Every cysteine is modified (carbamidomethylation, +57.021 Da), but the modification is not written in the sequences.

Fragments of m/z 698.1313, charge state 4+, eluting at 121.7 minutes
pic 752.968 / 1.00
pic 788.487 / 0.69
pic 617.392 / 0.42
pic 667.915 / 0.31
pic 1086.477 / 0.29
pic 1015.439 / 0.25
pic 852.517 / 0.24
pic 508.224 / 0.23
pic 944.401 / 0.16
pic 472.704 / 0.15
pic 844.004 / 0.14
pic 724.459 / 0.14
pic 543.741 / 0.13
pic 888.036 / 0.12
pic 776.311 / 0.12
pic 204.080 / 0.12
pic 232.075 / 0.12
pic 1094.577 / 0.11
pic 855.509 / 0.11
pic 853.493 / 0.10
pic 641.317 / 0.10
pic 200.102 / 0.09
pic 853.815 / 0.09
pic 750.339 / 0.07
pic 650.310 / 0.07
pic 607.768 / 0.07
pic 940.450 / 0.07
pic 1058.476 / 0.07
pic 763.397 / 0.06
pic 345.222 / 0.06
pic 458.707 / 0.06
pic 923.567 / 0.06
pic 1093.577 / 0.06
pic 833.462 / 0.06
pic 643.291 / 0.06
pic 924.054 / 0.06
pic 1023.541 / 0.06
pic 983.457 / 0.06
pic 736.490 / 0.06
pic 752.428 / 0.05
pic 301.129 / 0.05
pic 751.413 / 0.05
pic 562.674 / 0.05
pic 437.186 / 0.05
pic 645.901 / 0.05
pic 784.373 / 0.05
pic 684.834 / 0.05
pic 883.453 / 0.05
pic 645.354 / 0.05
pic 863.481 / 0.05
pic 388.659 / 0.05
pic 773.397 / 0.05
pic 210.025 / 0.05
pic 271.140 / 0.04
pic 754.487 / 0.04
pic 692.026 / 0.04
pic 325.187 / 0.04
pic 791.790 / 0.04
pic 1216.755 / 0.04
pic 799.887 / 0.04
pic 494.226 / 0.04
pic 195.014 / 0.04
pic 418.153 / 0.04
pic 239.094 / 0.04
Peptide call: CAWSRDPAAAQAGITPAAQLPVLLRR
Assignment confidence: 90%
Other candidates: none in contention
Chemical formula: C122H201N39O34S; Theoretical neutral mass: 2788.4919 Da; Explained intensity: 70%; Bonds covered: 12 of 25; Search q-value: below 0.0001; Protein's organism: Pseudomonas aeruginosa; Observed mass: 2788.496 Da
Explained peaks: {"617.392": "y11++", "667.915": "y12++", "724.459": "y13++", "752.968": "y14++", "788.487": "y15++", "852.517": "y16++", "888.036": "y17++", "232.075": "b2", "418.153": "b3", "776.311": "b6", "388.659": "b6++", "437.186": "b7++", "944.401": "b8", "472.704": "b8++", "1015.439": "b9", "508.224": "b9++", "1086.477": "b10", "543.741": "b10++", "607.768": "b11++", "643.291": "b12++", "1216.755": "y11-NH3", "844.004": "y16-NH3++", "204.080": "a2", "1058.476": "a10", "200.102": "int AQ", "271.140": "int AAQ"}

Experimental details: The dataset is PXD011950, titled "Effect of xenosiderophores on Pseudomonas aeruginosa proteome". The sample material stems from Pseudomonas aeruginosa PAO1. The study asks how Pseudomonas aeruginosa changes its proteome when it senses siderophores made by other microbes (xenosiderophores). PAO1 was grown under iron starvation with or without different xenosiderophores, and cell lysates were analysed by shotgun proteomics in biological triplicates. Recorded for this sample: strain: PAO1; material: cell lysate; medium: iron-starvation medium. Protein digestion was performed with trypsin. What were the spectra measured on? Q Exactive.